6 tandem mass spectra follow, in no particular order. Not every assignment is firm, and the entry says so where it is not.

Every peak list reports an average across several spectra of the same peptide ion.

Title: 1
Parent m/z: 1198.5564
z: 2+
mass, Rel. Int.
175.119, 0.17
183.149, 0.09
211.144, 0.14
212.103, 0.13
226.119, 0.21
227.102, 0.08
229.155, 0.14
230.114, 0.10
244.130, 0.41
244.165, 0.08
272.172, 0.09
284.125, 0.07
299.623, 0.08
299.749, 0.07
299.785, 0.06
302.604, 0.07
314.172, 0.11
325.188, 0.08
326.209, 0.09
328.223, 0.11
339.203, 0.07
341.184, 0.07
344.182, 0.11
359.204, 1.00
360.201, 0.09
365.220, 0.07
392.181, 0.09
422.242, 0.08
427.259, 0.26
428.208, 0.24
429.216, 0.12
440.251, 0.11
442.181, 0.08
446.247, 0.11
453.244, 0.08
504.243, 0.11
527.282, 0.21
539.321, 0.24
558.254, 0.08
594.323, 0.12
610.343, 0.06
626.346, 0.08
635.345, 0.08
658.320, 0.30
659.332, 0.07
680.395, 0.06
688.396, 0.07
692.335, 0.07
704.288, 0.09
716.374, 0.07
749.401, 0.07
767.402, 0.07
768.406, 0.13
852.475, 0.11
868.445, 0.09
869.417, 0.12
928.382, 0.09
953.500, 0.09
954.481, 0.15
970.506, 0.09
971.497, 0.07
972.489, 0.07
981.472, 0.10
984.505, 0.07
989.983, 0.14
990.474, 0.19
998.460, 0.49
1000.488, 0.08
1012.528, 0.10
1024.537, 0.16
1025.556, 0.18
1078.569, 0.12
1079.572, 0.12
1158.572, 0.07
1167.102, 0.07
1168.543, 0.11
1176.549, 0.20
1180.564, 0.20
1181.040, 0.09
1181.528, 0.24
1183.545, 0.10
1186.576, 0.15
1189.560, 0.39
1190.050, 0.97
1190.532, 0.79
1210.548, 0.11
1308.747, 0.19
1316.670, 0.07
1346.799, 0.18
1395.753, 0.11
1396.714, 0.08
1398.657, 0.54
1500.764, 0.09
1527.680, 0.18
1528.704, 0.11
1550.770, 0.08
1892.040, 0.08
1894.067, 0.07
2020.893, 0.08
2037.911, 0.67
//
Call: RNTGTSVHFWPDETFFDSPR
Confidence: 0.90
Formula: C108H150N30O33
Labelled peaks: {"y1": 175.119, "y2": 272.172, "y3": 359.204, "y7": 869.417, "y8": 998.460, "y10": 1210.548, "b4": 429.216, "b7": 716.374, "b9": 1000.488, "b10": 1186.576, "b12": 1398.657, "b17": 2037.911, "b17-NH3": 2020.893, "a9": 972.489, "a10": 1158.572, "prec-H2O²⁺": 1189.560, "prec-NH3²⁺": 1190.050, "y3 13C": 360.201, "prec-NH3²⁺ 13C": 1190.532}

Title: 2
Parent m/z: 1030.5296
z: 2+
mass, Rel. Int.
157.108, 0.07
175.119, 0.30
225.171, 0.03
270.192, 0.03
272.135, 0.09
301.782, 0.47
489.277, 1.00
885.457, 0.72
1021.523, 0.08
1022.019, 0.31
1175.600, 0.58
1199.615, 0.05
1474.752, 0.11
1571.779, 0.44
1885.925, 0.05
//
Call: RIWGVTGDSLNGLSDSLNR
Confidence: 0.90
Formula: C87H142N28O30
Labelled peaks: {"y1": 175.119, "y4": 489.277, "y11": 1175.600, "b2": 270.192, "b8": 885.457, "b11": 1199.615, "b15": 1571.779, "b18": 1885.925, "y1-H2O": 157.108, "y2-NH3": 272.135, "prec-H2O²⁺": 1021.523, "prec-NH3²⁺": 1022.019}

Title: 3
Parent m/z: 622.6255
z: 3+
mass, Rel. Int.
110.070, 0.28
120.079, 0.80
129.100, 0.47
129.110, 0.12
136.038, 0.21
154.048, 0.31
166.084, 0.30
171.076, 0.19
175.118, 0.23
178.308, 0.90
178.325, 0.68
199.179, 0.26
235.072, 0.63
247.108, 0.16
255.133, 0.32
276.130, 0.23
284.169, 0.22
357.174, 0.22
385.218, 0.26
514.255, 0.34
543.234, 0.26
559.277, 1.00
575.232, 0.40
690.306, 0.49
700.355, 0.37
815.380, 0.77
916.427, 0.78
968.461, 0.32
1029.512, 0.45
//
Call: SM[Oxidation]LENVM[Oxidation]LTDSVETHK
Confidence: 0.99
Formula: C76H128N20O30S2
Labelled peaks: {"y2": 284.169, "y3": 385.218, "y4": 514.255, "y6": 700.355, "y7": 815.380, "y8": 916.427, "y9": 1029.512, "b2": 235.072, "b6": 690.306, "y1-H2O": 129.100, "b2-CH4SO": 171.076, "internal-LEN": 357.174, "imm(H)": 110.070}

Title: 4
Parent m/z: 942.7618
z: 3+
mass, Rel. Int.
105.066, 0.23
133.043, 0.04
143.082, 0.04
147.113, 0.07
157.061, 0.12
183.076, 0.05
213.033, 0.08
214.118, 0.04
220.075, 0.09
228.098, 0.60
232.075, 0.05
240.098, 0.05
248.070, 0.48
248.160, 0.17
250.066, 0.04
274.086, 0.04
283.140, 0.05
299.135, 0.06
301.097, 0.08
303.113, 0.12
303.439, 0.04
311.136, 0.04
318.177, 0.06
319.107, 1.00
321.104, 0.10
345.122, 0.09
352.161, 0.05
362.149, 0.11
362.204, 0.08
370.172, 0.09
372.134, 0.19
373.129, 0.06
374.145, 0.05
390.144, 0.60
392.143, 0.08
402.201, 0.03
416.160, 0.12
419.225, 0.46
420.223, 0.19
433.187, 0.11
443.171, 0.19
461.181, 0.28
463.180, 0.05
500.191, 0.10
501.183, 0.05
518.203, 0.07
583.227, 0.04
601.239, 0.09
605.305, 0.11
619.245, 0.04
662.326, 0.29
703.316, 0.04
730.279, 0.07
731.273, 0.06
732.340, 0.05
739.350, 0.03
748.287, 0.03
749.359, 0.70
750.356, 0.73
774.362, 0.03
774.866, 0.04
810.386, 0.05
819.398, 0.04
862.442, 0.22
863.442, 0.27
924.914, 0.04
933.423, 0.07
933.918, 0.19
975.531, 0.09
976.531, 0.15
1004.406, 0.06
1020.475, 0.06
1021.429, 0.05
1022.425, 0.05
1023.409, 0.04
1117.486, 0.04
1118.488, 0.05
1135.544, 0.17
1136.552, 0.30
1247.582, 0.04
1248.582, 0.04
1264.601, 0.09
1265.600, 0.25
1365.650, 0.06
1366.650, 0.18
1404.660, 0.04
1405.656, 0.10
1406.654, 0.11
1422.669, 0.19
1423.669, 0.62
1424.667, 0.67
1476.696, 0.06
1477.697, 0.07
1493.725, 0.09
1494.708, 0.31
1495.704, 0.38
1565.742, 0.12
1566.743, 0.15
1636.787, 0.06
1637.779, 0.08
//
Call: SENAYRAEVPLYASM[Oxidation]LTQAM[Oxidation]DYDR
Confidence: 0.60
Close rivals: other - 0.40
Labelled peaks: {"y21²⁺": 1248.582, "b9": 1020.475, "b10": 1117.486, "b6-H2O": 703.316, "b6-H2O²⁺": 352.161, "b7-H2O": 774.362, "b10 13C": 1118.488}

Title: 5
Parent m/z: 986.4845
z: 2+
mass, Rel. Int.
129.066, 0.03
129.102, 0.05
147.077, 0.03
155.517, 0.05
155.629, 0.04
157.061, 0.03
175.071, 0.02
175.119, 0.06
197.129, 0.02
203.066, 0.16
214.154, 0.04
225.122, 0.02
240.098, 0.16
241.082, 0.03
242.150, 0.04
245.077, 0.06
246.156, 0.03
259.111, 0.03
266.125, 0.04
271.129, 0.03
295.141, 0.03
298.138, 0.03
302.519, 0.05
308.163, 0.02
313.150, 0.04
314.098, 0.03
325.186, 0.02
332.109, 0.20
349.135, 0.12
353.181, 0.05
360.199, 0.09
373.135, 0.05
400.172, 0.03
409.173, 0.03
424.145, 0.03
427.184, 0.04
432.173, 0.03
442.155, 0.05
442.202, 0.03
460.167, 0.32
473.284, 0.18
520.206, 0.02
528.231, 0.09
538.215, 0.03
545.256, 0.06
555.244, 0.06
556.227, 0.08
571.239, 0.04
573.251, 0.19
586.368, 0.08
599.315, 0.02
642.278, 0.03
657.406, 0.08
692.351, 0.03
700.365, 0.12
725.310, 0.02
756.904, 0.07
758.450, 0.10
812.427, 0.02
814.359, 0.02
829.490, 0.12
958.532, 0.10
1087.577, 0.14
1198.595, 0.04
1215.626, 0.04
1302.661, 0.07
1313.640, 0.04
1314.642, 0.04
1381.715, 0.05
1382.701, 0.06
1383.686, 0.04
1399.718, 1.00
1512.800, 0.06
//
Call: SDEQLPSQEEATAILNAR
Confidence: 0.99
Formula: C81H134N24O33
Labelled peaks: {"y1": 175.119, "y2": 246.156, "y3": 360.199, "y4": 473.284, "y5": 586.368, "y6": 657.406, "y7": 758.450, "y8": 829.490, "y9": 958.532, "y10": 1087.577, "y11": 1215.626, "y12": 1302.661, "y13": 1399.718, "y13²⁺": 700.365, "y14": 1512.800, "y14²⁺": 756.904, "b2": 203.066, "b3": 332.109, "b4": 460.167, "b5": 573.251, "y11-H2O²⁺": 599.315, "y13-H2O": 1381.715, "y13-NH3": 1382.701, "y15-NH3²⁺": 812.427, "b3-H2O": 314.098, "b4-H2O": 442.155, "b5-H2O": 555.244, "b5-NH3": 556.227, "a2": 175.071, "a4": 432.173, "a5": 545.256, "internal-QL-CO": 214.154, "internal-QL": 242.150, "internal-DE": 245.077, "internal-PSQ-H2O": 295.141, "internal-PSQ": 313.150, "internal-DEQ": 373.135, "internal-PSQEE": 571.239, "internal-PSQEEA": 642.278, "y13-NH3 13C": 1383.686}

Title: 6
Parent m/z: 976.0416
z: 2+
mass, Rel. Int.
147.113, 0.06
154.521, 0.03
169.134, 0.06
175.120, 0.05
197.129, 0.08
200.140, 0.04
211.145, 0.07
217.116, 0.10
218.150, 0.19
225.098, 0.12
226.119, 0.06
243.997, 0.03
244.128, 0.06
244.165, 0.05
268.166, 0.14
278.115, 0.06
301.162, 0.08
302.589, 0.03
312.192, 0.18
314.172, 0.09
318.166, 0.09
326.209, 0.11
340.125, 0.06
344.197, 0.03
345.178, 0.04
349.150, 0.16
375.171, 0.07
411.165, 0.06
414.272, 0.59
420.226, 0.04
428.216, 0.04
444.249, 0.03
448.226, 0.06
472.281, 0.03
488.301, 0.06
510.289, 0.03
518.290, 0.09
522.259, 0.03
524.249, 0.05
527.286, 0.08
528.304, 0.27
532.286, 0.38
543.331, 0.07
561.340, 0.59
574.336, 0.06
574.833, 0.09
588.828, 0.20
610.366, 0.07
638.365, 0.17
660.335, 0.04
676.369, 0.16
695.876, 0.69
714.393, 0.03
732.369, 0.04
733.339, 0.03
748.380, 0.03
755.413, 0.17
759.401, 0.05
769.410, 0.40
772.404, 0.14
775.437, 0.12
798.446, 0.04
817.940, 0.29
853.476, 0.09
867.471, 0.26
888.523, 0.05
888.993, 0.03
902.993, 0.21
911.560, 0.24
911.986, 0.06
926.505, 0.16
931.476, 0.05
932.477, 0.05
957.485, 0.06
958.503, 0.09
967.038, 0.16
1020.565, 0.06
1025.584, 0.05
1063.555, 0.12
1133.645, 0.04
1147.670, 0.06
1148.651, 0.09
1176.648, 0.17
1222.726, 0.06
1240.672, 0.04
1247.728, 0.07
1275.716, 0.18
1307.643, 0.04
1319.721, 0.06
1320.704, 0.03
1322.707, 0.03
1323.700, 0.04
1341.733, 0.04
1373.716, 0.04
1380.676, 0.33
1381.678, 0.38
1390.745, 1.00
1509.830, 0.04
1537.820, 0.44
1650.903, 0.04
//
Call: SGRLPVTSGAHIVDFPVAK
Confidence: 0.95
Formula: C88H143N25O25
Labelled peaks: {"y1": 147.113, "y2": 218.150, "y4": 414.272, "y5": 561.340, "y6": 676.369, "y7": 775.437, "y8": 888.523, "y9": 1025.584, "y12": 1240.672, "y13": 1341.733, "b3": 301.162, "b6": 610.366, "b8": 798.446, "b10": 926.505, "b11": 1063.555, "b11²⁺": 532.286, "b12": 1176.648, "b12²⁺": 588.828, "b13": 1275.716, "b13²⁺": 638.365, "b14": 1390.745, "b14²⁺": 695.876, "b15": 1537.820, "b15²⁺": 769.410, "b16²⁺": 817.940, "b17²⁺": 867.471, "b18²⁺": 902.993, "y2-H2O": 200.140, "y13-H2O": 1323.700, "b14-NH3": 1373.716, "a12": 1148.651, "a13": 1247.728, "a15": 1509.830, "prec-H2O²⁺": 967.038, "internal-PV-CO": 169.134, "internal-PV": 197.129, "internal-LP": 211.145, "internal-PVA": 268.166, "internal-FPV": 344.197, "internal-VTSG": 345.178}

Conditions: Sample origin: Escherichia coli. Ions fragmented via HCD.